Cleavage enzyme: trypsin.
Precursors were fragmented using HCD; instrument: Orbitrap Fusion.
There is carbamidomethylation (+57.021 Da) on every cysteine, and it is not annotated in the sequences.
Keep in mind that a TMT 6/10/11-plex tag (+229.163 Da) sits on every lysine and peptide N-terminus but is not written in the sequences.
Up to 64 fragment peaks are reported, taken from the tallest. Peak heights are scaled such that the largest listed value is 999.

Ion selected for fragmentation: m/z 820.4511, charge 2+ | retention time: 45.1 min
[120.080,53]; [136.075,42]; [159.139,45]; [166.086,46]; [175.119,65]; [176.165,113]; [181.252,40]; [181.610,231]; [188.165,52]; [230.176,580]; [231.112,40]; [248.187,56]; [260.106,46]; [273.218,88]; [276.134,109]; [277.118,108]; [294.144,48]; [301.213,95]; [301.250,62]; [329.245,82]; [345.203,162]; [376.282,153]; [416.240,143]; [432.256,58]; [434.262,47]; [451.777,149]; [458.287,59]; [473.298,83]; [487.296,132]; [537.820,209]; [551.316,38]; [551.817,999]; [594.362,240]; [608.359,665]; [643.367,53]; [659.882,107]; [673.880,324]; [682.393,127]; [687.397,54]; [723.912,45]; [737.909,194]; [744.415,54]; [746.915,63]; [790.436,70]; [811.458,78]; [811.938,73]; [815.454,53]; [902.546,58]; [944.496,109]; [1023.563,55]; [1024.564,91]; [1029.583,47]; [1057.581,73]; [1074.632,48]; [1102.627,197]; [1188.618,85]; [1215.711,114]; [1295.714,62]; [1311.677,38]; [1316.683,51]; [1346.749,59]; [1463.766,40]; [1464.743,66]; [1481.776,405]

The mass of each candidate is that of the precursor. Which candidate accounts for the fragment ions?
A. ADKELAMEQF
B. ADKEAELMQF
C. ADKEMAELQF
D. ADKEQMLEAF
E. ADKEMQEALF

The answer is B, ADKEAELMQF. Matches (b and y ions) = 8 for A, 13 for B, 8 for C, 5 for D and 5 for E.

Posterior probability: 99%
Explained peaks:
* 120.08 = imm. F
* 166.09 = y1
* 273.22 = a1
* 277.12 = y2-NH3
* 294.14 = y2
* 301.21 = b1
* 416.24 = b2
* 473.30 = internal DK
* 487.30 = b5++
* 551.82 = b6++
* 608.36 = b7++
* 673.88 = b8++
* 687.40 = internal KEAE
* 737.91 = b9++
* 811.94 = prec-NH3++
* 902.55 = b4
* 1074.63 = a6
* 1102.63 = b6
* 1215.71 = b7
* 1346.75 = b8